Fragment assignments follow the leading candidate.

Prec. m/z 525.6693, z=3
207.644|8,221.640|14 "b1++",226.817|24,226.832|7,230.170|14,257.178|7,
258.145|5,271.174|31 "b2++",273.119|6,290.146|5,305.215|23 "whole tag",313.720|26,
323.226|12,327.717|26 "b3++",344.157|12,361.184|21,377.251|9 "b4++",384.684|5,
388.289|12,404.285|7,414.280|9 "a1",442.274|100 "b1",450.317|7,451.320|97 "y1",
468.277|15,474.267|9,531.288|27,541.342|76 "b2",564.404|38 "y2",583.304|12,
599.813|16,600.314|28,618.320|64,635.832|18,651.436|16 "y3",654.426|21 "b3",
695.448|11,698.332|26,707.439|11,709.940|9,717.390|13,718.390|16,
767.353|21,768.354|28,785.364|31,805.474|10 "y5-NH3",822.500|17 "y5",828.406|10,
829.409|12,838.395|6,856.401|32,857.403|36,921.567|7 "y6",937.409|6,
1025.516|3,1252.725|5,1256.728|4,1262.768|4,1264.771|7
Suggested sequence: [TMTpro]-HVIVGNSLK[TMTpro]
Confidence: secure
Theoretical neutral mass: 1573.9801 Da | Precursor error: +3.8 ppm | Explained intensity: 43% | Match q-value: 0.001 | Taxon: Bdellovibrio bacteriovorus | Observed mass: 1573.986 Da | Residues whose order the peaks leave open: G5-N6
Likely interfering peptide: [TMTpro]-YDDSAVSGIADR [z=3] - 290.146: y2 | 361.184: y3 | 474.267: y4 | 531.288: y5 | 583.304: b2 | 618.320: y6 | 698.332: b3 | 717.390: y7 | 785.364: b4 | 856.401: b5

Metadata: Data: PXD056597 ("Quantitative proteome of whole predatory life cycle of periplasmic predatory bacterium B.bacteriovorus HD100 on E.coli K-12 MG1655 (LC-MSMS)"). The sample is from Bdellovibrio bacteriovorus HD100. Sample details: strain: HD100 and K-12 MG1655; material: cell pellet; genotype: wild type; medium: Ca/HEPES buffer. enzyme=trypsin. Acquisition instrument: Orbitrap Fusion Lumos.